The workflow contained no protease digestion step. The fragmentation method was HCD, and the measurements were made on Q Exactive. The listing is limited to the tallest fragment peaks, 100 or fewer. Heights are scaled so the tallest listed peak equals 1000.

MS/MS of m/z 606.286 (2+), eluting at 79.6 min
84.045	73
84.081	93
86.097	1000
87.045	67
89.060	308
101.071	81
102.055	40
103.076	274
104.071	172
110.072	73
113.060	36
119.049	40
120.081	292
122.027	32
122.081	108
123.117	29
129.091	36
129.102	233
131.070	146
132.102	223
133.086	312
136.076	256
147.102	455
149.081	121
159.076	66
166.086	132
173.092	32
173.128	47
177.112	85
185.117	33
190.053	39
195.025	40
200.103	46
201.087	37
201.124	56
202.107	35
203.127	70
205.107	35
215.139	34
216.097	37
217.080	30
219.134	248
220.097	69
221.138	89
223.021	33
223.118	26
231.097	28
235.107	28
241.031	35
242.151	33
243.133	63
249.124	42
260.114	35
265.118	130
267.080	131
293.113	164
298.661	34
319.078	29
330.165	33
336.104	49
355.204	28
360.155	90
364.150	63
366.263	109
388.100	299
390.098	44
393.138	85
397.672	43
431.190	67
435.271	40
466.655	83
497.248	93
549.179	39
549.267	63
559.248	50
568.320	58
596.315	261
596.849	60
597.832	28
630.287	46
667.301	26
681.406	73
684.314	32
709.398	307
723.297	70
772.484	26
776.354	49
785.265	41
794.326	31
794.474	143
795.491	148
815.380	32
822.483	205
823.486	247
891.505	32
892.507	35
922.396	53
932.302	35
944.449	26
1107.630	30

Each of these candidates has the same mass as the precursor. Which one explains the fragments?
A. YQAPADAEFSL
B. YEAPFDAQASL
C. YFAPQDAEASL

Choice B (YEAPFDAQASL).

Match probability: 0.99
Annotation:
86.097,Imm-L/I
120.081,Imm-F
136.076,Imm-Y
219.134,y2
132.102,y1
293.113,b2
265.118,a2
360.155,internal PFD
101.071,Imm-Q
84.045,Imm-E-H2O
723.297,b6
431.190,internal APFD
364.150,b3
201.124,y2-H2O
922.396,b8
559.248,internal PFDAQ
630.287,internal PFDAQA
102.055,Imm-E